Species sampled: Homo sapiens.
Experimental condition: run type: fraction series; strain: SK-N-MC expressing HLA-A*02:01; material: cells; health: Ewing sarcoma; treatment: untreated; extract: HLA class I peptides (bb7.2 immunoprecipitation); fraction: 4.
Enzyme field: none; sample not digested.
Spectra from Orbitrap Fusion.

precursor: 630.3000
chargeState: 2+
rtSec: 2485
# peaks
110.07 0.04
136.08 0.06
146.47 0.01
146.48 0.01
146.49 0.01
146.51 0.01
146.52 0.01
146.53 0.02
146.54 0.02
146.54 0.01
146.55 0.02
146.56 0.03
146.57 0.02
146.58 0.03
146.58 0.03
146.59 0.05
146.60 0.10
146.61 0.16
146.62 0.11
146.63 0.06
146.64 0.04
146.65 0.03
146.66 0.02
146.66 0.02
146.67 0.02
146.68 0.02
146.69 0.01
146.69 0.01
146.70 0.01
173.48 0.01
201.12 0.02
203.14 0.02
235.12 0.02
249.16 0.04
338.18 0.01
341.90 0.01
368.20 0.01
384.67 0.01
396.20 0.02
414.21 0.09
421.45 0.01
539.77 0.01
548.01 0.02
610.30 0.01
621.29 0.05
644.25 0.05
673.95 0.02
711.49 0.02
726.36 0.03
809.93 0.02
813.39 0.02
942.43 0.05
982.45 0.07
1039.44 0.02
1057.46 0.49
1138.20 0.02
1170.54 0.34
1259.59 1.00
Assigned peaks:
203.14: y2
414.21: b3
726.36: b6
813.39: b7
942.43: b8
1057.46: b9
1170.54: b10
539.77: y10-H2O++
396.20: b3-H2O
1039.44: b9-H2O
249.16: a2
621.29: parent-H2O++
1259.59: parent
644.25: internal PSQSED
110.07: imm. H
136.08: imm. Y
Top hit: YLHPSQSEDLA (prob. 99%)
Error: +2.0 ppm; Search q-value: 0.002; Taxon: Homo sapiens